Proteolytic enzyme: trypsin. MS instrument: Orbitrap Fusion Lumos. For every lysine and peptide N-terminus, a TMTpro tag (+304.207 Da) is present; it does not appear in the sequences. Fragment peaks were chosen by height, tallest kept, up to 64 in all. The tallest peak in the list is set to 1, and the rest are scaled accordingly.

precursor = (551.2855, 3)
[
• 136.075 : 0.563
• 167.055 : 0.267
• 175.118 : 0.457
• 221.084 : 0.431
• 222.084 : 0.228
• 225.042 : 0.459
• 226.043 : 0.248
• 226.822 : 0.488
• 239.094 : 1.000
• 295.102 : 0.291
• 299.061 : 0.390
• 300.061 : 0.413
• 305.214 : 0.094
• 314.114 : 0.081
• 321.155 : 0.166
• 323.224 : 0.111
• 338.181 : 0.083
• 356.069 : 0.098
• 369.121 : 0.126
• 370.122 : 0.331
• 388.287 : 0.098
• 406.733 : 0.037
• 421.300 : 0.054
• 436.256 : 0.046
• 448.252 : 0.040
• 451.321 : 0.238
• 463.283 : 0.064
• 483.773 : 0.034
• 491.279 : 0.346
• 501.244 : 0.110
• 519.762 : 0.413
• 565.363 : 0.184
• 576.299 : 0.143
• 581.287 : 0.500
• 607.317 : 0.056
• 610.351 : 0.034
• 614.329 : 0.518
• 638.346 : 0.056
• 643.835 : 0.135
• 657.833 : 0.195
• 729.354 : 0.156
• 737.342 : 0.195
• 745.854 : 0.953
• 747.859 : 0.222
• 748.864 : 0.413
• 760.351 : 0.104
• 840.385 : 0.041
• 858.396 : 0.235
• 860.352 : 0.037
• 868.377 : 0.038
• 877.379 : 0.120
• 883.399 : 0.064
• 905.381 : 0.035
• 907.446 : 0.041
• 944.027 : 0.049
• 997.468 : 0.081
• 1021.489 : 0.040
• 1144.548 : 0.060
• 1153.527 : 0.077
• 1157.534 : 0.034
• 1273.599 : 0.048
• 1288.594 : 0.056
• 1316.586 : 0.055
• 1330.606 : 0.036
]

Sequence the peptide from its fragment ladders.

A precursor at m/z 551.2855 with charge 3+ means a neutral mass of 1650.835 Da.

Series: y; read from: C-terminus; start: water plus a proton (19.018):
y1 175.118: +156.100 = R
y2 338.181: +163.063 = Y
y3 501.244: +163.063 = Y
y4 614.329: +113.085 = L/I
y5 729.354: +115.025 = D
y6 858.396: +129.042 = E
Gap from the last y ion to MH+: 793.45 = a gap of unknown composition

Start at 1.007 (a proton) and follow the b series from the N-terminus:
b? 491.279: +490.272 = possibly W, or A + D, or E + G, after taking off the terminal +304.21
b? 638.346: +147.067 = F

Given the precursor mass, the b ion at 638.346 and the y ion at 858.396 break bonds that are 156.11 apart: R

Partial sequence: <gap 490.272>FREDLYYR. L = Leu or Ile.

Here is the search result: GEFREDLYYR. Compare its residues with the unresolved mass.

[+304.2071]-GE weighs 490.271, for the gap of 490.272.
The whole peptide comes to 1650.833 Da, against 1650.835 measured.

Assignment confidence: 0.99
Assignments: y1 +R = 175.118 | y2 +Y = 338.181 | y3 +Y = 501.244 | y4 +L = 614.329 | y5 +D = 729.354 | y6 +E = 858.396 | y8^2 +FR = 581.287 | b2 +GE = 491.279 | b3 +F = 638.346 | b6^2 +RED = 519.762 | b7^2 +L = 576.299 | b8^2 +Y = 657.833 | y2-NH3 = 321.155 | y6-H2O = 840.385 | y7-NH3 = 997.468 | y8-NH3 = 1144.548 | b6-NH3 = 1021.489 | a2 = 463.283 | a3 = 610.351 | immonium Y = 136.075 | intact tag = 305.214